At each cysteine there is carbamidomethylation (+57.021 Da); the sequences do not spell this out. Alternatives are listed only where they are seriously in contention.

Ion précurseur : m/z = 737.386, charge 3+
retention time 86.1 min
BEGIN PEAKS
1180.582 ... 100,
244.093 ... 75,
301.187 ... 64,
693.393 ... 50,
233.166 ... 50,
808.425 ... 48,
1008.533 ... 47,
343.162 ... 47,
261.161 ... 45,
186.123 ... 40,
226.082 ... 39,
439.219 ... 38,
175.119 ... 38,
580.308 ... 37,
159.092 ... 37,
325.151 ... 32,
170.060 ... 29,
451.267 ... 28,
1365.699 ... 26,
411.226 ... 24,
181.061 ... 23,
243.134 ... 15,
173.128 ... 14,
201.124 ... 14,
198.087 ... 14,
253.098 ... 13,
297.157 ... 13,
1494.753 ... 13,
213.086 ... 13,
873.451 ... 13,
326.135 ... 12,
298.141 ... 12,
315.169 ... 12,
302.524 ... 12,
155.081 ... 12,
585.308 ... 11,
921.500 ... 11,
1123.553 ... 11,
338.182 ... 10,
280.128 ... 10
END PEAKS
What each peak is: 173.128 (int(SL-28)); 175.119 (y1); 186.123 (int(GK)); 201.124 (int(SL)); 226.082 (b2-18); 233.166 (int(LF-28)); 243.134 (int(IE)); 244.093 (b2); 261.161 (int(LF)); 315.169 (a3); 325.151 (b3-18); 326.135 (b3-17); 338.182 (y2); 343.162 (b3); 439.219 (b4-17); 451.267 (y3); 580.308 (y4); 585.308 (b5-18); 693.393 (y5); 808.425 (y6); 921.500 (y7); 1008.533 (y8); 1123.553 (y9); 1180.582 (y10); 1365.699 (y12); 1494.753 (y13)
Best match: QDVLFIEGKGDSLDLELYR (confidence 99%)
Theoretical neutral mass: 2209.1267 Da | Matched intensity: 75% | Cleavages seen: 14 of 18 | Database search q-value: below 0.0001 | Observed mass: 2209.136 Da

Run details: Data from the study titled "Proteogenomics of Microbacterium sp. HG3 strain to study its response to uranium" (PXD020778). Derived from Microbacterium sp. Conditions of this sample: strain: HG3. Cleaved with trypsin. Mass spectrometer: Q Exactive HF.